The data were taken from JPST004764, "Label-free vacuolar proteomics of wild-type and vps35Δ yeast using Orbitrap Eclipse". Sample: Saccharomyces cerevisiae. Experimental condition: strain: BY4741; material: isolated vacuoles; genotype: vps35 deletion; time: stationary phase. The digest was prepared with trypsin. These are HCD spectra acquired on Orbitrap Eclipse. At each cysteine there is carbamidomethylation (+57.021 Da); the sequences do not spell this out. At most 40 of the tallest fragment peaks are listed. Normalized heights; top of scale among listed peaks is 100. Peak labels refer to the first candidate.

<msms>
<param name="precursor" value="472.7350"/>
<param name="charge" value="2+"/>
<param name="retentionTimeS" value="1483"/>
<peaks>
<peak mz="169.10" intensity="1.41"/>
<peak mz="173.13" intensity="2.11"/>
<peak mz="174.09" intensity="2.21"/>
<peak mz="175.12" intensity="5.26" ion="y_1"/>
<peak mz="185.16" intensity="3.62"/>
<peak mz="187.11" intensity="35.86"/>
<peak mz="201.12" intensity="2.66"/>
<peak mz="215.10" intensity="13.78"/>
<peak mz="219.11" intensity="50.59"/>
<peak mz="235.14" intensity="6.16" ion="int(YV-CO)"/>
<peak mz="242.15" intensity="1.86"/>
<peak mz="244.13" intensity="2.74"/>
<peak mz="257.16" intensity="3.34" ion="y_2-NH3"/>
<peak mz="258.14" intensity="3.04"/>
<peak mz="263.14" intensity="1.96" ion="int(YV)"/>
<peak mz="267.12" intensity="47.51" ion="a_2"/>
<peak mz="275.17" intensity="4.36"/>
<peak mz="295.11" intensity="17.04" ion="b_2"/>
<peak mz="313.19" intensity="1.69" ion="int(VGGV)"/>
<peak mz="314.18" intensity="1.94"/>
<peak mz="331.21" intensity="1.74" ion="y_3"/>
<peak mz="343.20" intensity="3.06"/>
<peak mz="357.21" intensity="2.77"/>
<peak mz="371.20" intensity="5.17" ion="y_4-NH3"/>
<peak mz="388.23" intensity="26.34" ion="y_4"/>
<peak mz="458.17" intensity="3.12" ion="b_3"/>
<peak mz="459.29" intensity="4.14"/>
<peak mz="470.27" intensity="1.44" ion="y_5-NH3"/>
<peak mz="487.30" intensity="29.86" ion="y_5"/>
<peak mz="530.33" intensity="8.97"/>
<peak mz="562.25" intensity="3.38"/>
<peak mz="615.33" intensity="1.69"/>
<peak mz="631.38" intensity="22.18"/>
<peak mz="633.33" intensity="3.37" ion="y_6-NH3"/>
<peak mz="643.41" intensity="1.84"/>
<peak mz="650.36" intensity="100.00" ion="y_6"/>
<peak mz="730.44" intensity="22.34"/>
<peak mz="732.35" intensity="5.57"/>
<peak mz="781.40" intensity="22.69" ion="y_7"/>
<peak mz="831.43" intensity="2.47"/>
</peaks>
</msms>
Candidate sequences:
1. YMYVGGVR (confident, 99%)
PTMs: none
Elemental formula: C43H65N11O11S
Calculated monoisotopic mass: 943.4586 Da
Explained intensity: 57%
Backbone bonds with an ion: 6 of 7
Protein's organism: Saccharomyces cerevisiae
Stretches of unproven order: G6-V7